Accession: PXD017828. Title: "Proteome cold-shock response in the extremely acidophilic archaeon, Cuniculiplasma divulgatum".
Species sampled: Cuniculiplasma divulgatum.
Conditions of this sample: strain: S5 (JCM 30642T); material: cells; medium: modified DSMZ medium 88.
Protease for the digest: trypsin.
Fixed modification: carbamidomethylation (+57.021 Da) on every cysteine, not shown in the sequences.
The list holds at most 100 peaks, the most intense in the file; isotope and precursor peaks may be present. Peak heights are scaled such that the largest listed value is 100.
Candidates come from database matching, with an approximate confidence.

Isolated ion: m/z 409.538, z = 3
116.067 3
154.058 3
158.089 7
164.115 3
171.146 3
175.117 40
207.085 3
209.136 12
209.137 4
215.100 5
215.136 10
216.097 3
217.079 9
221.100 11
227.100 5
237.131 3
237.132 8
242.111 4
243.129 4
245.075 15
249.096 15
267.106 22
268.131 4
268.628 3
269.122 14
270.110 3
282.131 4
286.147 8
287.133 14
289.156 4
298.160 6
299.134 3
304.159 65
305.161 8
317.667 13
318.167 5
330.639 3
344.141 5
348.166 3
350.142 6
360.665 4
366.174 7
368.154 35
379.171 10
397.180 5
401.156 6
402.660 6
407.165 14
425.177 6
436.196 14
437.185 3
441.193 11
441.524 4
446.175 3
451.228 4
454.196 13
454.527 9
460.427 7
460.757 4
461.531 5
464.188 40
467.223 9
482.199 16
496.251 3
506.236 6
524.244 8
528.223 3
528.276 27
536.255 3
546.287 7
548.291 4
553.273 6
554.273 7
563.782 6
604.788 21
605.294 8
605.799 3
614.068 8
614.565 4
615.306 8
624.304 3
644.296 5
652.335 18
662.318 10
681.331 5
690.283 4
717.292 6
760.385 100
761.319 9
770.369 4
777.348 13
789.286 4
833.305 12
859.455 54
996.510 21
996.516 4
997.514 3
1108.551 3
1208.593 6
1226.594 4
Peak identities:
  175.117 y(1) +R
  304.159 y(2) +E
  546.287 y(4) +EI
  760.385 y(6) +VD
  859.455 y(7) +V
  996.510 y(8) +H
  368.154 b(3) +TEH
  467.223 b(4) +V
  681.331 b(6) +VD
  158.089 y(1)-NH3
  286.147 y(2)-H2O
  287.133 y(2)-NH3
  528.276 y(4)-H2O
  644.296 y(5)-NH3
  554.273 y(9)-H2O 2+
  350.142 b(3)-H2O
  548.291 b(5)-H2O
  1226.594 p
  209.137 int(HV-CO)
  217.079 int(DE-CO)
  237.132 int(HV)
  245.075 int(DE)
  249.096 int(EH-H2O)
  267.106 int(EH)
  348.166 int(EHV-H2O)
  366.174 int(EHV)
  451.228 int(HVVD)
  305.161 y(2) isotope
  997.514 y(8) isotope
Match: TEHVVDEIER
Confidence: 99%
Modifications: none
Chemical formula: C51H83N15O20
Theoretical neutral mass: 1225.5939 Da
Share of listed intensity explained: 51%
Backbone bonds with an ion: 6 of 9
Measured neutral mass: 1225.592 Da